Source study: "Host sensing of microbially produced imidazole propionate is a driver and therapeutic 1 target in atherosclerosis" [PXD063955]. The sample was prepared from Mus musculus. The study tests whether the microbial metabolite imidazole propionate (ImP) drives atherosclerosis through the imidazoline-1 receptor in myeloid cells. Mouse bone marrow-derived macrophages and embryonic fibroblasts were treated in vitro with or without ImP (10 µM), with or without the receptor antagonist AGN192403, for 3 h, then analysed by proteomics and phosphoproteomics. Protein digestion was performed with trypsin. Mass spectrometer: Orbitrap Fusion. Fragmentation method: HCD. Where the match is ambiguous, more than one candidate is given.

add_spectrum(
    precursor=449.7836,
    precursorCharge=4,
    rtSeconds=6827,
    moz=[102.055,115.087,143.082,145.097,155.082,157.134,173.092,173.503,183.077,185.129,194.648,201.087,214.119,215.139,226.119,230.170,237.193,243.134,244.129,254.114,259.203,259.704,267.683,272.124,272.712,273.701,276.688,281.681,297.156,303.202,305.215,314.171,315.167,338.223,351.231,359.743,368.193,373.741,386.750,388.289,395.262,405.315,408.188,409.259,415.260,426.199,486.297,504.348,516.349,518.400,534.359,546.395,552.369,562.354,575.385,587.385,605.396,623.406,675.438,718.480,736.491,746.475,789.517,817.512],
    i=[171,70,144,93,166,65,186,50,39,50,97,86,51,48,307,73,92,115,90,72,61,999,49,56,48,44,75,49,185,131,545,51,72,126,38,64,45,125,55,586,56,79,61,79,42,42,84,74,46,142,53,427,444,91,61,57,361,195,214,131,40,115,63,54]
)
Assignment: K(tmtpro)LEAAATALATK(tmtpro)
Probability: 0.85
Next best: something else [0.15]
Mods: a TMTpro tag on K1 and a TMTpro tag on K12 | Molecular formula: C68[13C]14H144N16[15N]4O23 | Error: -0.6 ppm | Cleavages seen: 7 of 11 | Organism: Mus musculus | Measured neutral mass: 1795.105 Da
Ions assigned: {"102.055": "imm E", "214.119": "internal AAA", "226.119": "internal AAT-H2O", "244.129": "internal AAT", "254.114": "internal EAA-H2O", "267.683": "y2-H2O^2", "272.124": "internal EAA", "273.701": "b2^2", "276.688": "y2^2", "303.202": "y3-H2O^2", "305.215": "intact tag", "314.171": "internal LEA", "315.167": "internal AAAT", "338.223": "b3^2", "359.743": "y4-H2O^2", "373.741": "b4^2", "395.262": "y5-H2O^2", "405.315": "a1", "409.259": "b5^2", "486.297": "b7-H2O^2", "518.400": "a2", "534.359": "y2-H2O", "546.395": "b2", "552.369": "y2", "605.396": "y3-H2O", "623.406": "y3", "675.438": "b3", "718.480": "y4-H2O", "736.491": "y4", "746.475": "b4", "789.517": "y5-H2O", "817.512": "b5"}